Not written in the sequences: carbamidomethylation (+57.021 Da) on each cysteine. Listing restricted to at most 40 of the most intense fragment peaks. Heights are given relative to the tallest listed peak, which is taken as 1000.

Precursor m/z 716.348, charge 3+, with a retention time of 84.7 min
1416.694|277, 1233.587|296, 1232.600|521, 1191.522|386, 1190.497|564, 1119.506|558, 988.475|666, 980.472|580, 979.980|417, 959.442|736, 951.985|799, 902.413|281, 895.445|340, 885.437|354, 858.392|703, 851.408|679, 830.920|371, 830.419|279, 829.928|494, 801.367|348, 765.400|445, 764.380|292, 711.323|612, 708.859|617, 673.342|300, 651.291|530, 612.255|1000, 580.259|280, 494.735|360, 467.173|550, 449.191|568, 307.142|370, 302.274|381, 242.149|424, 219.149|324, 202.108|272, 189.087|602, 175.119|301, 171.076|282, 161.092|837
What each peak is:
| m/z | ion |
|---|---|
| 307.142 | y2 +CK |
| 467.173 | y3 +C |
| 580.259 | y4 +L |
| 651.291 | y5 +A |
| 764.380 | y6 +I |
| 851.408 | y7 +S |
| 988.475 | y8 +H |
| 494.735 | y8²⁺ |
| 1119.506 | y9 +M |
| 1232.600 | y10 +L |
| 673.342 | y11²⁺ +I |
| 1416.694 | y12 +A |
| 708.859 | y12²⁺ |
| 765.400 | y13²⁺ +L |
| 829.928 | y14²⁺ +E |
| 979.980 | y17²⁺ +GDQ |
| 189.087 | b2 +ST |
| 885.437 | y15-NH3²⁺ |
| 171.076 | b2-H2O |
| 161.092 | a2 |
Top hit: STGDQELAILMHSIALCCK
Confidence: very strong
Monoisotopic mass: 2146.0221 Da
Bonds covered: 14 of 18
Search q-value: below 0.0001
Protein: Fructose-1,6-bisphosphatase, cytosolic (Esi_0142_0023, D7FK80)
Protein positions: 26-44
Protein's organism: Ectocarpus siliculosus
Order not fixed by the main ion series: S1-T2, G3-Q5, C18-K19

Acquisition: Sample organism: Ectocarpus siliculosus. Recorded for this sample: strain: Ec32; material: histones from isolated nuclei; extract: acid-extracted histones, SDS-PAGE gel band, protease digest. The peptides result from digestion with trypsin. Instrument: Q Exactive HF-X, HCD.